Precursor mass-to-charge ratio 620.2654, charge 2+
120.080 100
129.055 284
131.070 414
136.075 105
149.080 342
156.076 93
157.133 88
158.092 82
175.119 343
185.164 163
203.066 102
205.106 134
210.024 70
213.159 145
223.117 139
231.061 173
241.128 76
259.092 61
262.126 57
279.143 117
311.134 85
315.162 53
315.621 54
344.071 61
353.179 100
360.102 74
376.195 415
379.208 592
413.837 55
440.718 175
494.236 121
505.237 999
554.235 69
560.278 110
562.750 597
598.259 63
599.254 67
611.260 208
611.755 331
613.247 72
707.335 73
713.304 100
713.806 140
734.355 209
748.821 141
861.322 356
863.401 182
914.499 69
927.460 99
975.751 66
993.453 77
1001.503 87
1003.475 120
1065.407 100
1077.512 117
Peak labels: 175.119 [y1] | 379.208 [y3] | 494.236 [y4] | 376.195 [y6²⁺] | 440.718 [y7²⁺] | 505.237 [y8²⁺] | 562.750 [y9²⁺] | 231.061 [b2] | 360.102 [b3] | 861.322 [b7] | 1065.407 [b9] | 158.092 [y1-NH3] | 734.355 [y6-NH3] | 863.401 [y7-NH3] | 554.235 [y9-NH3²⁺] | 203.066 [a2] | 611.260 [precursor-H2O²⁺] | 611.755 [precursor-NH3²⁺] | 259.092 [int EE] | 120.080 [imm F]
Best candidate: DDEETRDGFR
Posterior probability: 0.99
Chemical formula: C49H74N16O22; Calculated mass: 1238.5164 Da; Share of listed intensity explained: 57%; Protein: Propionyl-CoA carboxylase alpha chain, mitochondrial (PCCA, P05165); Location: 234-243; Taxon: Homo sapiens; Specificity: one end was not made by the enzyme

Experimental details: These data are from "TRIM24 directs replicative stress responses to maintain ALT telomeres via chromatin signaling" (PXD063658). The sample is from Homo sapiens. Recorded for this sample: material: cells; extract: streptavidin pull-down of biotinylated proteins. For digestion, trypsin was used. The spectra come from Orbitrap Fusion Lumos, and fragmentation was by HCD.